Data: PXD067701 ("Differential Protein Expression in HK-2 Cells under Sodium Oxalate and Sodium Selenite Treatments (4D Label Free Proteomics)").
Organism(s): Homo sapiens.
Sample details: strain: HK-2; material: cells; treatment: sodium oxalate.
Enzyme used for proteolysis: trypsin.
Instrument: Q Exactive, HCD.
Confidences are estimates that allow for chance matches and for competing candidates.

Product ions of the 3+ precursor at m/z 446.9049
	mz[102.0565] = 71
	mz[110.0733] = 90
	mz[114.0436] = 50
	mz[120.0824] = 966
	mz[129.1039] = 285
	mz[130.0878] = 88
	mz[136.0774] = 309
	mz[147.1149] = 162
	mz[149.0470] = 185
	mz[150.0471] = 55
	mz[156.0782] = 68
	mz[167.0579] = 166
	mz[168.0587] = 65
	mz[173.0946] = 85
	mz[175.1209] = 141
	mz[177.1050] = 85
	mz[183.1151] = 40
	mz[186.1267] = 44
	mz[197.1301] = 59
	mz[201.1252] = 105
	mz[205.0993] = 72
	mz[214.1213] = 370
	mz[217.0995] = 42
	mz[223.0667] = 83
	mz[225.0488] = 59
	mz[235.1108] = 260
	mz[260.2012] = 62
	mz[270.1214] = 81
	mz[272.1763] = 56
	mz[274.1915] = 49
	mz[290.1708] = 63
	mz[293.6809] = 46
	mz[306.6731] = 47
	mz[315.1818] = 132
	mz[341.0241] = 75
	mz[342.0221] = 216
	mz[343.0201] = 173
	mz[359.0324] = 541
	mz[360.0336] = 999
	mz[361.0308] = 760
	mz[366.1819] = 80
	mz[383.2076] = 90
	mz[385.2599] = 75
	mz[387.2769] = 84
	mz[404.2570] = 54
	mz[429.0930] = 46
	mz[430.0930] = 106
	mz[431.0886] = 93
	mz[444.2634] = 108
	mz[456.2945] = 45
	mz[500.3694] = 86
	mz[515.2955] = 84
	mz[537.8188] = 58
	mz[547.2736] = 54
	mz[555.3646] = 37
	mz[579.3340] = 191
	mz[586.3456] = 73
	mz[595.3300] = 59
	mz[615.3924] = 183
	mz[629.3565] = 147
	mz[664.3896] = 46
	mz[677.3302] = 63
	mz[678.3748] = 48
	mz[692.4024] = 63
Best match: DLHPDVFATAPR [0.65]
Observed mass: 1337.693 Da
Ions assigned: 120.0824 Imm-F, 214.1213 y4-NH3++, 175.1209 y1+, 444.2634 y4+, 201.1252 a2+, 110.0733 Imm-H, 515.2955 y5+, 366.1819 b3+, 677.3302 b6+, 272.1763 y2+, 547.2736 y10-NH3++